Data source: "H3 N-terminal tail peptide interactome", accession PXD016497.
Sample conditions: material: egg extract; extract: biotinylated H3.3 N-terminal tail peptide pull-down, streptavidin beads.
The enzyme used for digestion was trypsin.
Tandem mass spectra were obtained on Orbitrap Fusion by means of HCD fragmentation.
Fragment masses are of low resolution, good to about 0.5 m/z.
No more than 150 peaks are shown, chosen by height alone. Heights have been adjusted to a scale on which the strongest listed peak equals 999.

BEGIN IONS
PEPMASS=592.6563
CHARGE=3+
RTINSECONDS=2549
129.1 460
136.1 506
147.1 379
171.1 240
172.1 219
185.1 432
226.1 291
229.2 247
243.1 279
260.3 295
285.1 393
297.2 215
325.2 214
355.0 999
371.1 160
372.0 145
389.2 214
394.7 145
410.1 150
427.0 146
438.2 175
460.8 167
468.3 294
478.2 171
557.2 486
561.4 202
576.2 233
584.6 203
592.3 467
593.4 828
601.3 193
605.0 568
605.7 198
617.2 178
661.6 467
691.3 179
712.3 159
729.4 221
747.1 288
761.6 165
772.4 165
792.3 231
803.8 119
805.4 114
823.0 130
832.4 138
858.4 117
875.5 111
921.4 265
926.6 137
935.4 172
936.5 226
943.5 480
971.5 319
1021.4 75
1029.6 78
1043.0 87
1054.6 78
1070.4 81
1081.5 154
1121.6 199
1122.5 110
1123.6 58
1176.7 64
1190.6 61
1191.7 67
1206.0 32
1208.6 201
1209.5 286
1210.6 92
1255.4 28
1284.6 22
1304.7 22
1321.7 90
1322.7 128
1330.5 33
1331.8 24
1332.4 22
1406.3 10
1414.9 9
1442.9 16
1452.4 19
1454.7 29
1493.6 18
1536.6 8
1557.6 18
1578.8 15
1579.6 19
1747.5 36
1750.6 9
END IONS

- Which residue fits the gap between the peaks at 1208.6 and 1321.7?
  A difference of 113.1 is observed; it matches leucine or isoleucine (L/I), residue mass 113.1.

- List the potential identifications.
  LGNGLLSGEYSKPALEK 95%

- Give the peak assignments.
  y1-H2O+: 129.1
immonium Y: 136.1
y1+: 147.1
b2+: 171.1
b3+: 285.1
b4-NH3+: 325.2
y3-H2O+: 371.1
y3+: 389.2
b5-NH3+: 438.2
y8++: 468.3
y5+: 557.2
y10++: 561.4
b12-H2O++: 601.3
y11++: 605.0
y12++: 661.6
b8+: 712.3
y7+: 772.4
y15++: 803.8
y16-H2O++: 823.0
y16++: 832.4
y8+: 935.4
y10+: 1121.6
y10+ M+1: 1122.5
y11-H2O+: 1190.6
y11+: 1208.6
y12-NH3+: 1304.7
y12+: 1321.7